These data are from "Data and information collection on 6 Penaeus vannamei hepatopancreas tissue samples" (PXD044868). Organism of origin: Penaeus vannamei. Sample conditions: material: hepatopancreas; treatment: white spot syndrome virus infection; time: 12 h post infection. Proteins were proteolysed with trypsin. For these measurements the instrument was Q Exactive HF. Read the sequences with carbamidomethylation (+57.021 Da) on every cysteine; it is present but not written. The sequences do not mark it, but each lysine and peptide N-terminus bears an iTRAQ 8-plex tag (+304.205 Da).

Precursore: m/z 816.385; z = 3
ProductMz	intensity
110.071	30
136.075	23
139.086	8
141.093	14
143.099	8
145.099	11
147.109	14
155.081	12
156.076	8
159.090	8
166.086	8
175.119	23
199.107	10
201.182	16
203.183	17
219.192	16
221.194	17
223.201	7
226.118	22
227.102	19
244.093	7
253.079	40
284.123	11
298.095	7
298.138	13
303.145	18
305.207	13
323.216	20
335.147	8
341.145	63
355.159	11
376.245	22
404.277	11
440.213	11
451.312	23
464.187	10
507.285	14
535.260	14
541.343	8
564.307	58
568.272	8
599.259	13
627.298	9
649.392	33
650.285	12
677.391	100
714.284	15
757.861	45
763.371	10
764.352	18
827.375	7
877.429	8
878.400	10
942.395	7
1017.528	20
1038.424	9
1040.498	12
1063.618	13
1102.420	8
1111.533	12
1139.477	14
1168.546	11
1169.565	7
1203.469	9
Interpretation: AMGIPQDVQTCDIDYM[Oxidation]NR (firm, 99%)
Modifications: oxidation on M16
Intensity explained: 46%
Bonds covered: 12 of 17
Source protein: Alpha glucosidase (C7M84_014136, A0A423SUA5)
Measured neutral mass: 2446.133 Da
Residues the ladder does not order: P5-D7, V8-Q9, Y15-N17
Identified fragments:
- y1, 175.119
- y4, 599.259
- y5, 714.284
- y6, 827.375
- y7, 942.395
- y8, 1102.420
- y9, 1203.469
- b1, 376.245
- b2, 507.285
- b3, 564.307
- b4, 677.391
- b7, 1017.528
- y4-CH4SO, 535.260
- y5-CH4SO, 650.285
- y6-CH4SO, 763.371
- y7-CH4SO, 878.400
- y8-CH4SO, 1038.424
- y9-CH4SO, 1139.477
- a4, 649.392
- internal PQD, 341.145
- internal PQDV, 440.213
- internal PQDVQ, 568.272
- imm Y, 136.075